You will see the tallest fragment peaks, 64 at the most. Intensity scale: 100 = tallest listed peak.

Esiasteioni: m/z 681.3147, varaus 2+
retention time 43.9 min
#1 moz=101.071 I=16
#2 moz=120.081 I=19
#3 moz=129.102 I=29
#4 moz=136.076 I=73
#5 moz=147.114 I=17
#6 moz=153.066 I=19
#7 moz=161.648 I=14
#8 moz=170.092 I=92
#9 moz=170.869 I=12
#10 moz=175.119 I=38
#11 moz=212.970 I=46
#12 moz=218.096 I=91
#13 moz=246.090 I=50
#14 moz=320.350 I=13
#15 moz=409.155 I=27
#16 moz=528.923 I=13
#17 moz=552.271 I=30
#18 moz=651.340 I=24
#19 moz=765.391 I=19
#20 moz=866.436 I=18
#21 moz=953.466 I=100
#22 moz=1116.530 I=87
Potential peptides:
- NMYSTNVFTER - 0.99
PTMs: none | Theoretical neutral mass: 1360.6082 Da | Matched intensity: 68% | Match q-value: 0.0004
Annotated peaks:
#1 moz=101.071 I=16 annotation=?
#2 moz=120.081 I=19 annotation=immonium F
#3 moz=129.102 I=29 annotation=?
#4 moz=136.076 I=73 annotation=immonium Y
#5 moz=147.114 I=17 annotation=?
#6 moz=153.066 I=19 annotation=?
#7 moz=161.648 I=14 annotation=?
#8 moz=170.092 I=92 annotation=?
#9 moz=170.869 I=12 annotation=?
#10 moz=175.119 I=38 annotation=y1
#11 moz=212.970 I=46 annotation=?
#12 moz=218.096 I=91 annotation=a2
#13 moz=246.090 I=50 annotation=b2
#14 moz=320.350 I=13 annotation=?
#15 moz=409.155 I=27 annotation=b3
#16 moz=528.923 I=13 annotation=?
#17 moz=552.271 I=30 annotation=y4
#18 moz=651.340 I=24 annotation=y5
#19 moz=765.391 I=19 annotation=y6
#20 moz=866.436 I=18 annotation=y7
#21 moz=953.466 I=100 annotation=y8
#22 moz=1116.530 I=87 annotation=y9

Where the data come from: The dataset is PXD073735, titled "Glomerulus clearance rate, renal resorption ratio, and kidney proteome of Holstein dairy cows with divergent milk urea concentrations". Sample source (organism): Bos taurus. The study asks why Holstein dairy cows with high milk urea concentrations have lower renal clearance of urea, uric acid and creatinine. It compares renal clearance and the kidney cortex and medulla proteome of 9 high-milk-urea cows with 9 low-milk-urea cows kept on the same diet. Conditions of this sample: strain: German Holstein; material: kidney cortex and medulla; medium: total mixed ration, 15% crude protein. The protease here was trypsin. Measurements were performed with Q Exactive HF as the instrument.